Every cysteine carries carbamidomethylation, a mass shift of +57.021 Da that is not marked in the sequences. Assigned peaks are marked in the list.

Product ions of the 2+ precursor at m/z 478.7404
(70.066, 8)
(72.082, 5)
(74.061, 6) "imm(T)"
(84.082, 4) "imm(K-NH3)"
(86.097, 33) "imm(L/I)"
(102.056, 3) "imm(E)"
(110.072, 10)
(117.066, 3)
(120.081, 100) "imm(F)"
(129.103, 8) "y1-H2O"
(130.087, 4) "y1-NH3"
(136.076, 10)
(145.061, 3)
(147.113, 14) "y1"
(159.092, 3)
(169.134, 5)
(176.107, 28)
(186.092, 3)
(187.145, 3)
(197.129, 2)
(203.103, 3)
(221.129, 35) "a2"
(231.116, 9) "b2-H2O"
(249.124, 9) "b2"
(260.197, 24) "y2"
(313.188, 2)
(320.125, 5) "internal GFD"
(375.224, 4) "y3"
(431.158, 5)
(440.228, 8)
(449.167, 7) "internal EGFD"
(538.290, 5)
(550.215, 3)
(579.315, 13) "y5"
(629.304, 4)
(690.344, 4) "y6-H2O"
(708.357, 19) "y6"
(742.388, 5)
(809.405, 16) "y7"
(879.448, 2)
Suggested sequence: FTEGFDIK (99%)
Calculated monoisotopic mass: 955.4651 Da
Explained intensity: 73%
Bonds covered: 6 of 7
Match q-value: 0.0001
Protein: glycerophosphodiester phosphodiesterase (glpQ, A0A6L9JQF9)
Species: Photorhabdus laumondii
Neutral mass: 955.466 Da

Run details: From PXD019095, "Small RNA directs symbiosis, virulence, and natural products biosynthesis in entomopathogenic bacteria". Sample organism: Photorhabdus laumondii. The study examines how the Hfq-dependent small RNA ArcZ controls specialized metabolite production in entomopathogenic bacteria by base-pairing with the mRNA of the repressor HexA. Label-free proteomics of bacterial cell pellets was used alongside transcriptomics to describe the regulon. Enzyme: trypsin. Measurements were performed with Q Exactive as the instrument.